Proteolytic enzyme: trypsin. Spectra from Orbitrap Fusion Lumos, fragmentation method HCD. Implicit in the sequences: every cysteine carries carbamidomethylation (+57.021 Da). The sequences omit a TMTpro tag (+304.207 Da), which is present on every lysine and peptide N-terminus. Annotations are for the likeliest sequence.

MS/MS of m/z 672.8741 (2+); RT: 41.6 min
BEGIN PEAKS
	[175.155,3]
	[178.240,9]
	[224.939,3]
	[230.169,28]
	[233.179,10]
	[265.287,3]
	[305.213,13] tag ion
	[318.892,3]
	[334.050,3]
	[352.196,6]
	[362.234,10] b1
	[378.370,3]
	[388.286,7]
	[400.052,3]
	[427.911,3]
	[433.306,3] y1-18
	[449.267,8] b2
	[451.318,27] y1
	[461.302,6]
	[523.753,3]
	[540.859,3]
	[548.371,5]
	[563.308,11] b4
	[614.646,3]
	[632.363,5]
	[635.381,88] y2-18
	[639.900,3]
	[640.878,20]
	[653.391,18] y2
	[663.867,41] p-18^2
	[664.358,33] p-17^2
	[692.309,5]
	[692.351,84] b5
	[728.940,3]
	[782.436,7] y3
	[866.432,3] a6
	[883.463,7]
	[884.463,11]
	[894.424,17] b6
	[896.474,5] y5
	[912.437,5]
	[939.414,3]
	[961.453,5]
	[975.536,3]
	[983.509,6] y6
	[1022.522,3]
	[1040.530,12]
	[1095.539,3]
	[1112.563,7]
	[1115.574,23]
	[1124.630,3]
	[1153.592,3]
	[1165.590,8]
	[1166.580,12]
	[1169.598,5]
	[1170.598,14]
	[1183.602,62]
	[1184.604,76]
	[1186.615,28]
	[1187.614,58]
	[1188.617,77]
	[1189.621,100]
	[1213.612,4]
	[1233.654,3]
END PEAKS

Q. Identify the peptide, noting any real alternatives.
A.
1. GSGGEW[Oxidation]K (90%)

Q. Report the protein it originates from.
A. Neuroblast differentiation-associated protein AHNAK (AHNAK, Q09666), residues 5592 to 5598.

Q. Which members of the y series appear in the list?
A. y1, y2, y3, y5 and y6.